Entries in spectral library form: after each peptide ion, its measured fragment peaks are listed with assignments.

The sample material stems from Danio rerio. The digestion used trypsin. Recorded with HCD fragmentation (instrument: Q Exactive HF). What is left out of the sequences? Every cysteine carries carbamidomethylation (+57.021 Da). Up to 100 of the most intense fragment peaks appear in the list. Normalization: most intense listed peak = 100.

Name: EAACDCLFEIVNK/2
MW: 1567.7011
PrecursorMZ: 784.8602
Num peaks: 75
110.072 29
115.087 9
120.081 39 Imm-F
129.103 51 y1-H2O
130.066 16
130.087 19 y1-NH3
132.233 9
133.043 34 Imm-C(cam)
136.076 24
147.113 37 y1
155.119 10
159.092 20
173.092 14 a2
183.112 9
183.150 24
187.087 14
189.087 18
197.129 18
201.087 17 b2
211.145 27
213.160 19
215.140 19
226.119 15
229.100 10
230.129 15
234.145 13
246.127 100
254.114 9 b3-H2O
258.124 65
261.156 31 y2
268.165 9
271.140 11
274.122 25
301.437 18
324.231 8
331.143 16
360.222 26 y3
399.260 57
418.156 8
446.171 20
473.310 12 y4
507.268 10
514.242 11
555.796 13
602.352 21 y5
635.857 18
665.806 14
670.378 16
677.351 16
733.888 16
749.418 29 y6
774.440 13
838.951 32
862.501 12 y7
891.456 13
892.453 13
916.483 15
960.531 18
960.922 12
1006.471 19
1007.503 18
1013.513 13
1022.540 15 y8
1110.592 47
1111.578 17
1137.557 28 y9
1154.533 12
1210.571 33
1211.596 46
1270.697 19
1271.718 15
1297.600 15 y10
1309.649 14
1310.631 18
1353.681 16
Certainty: very strong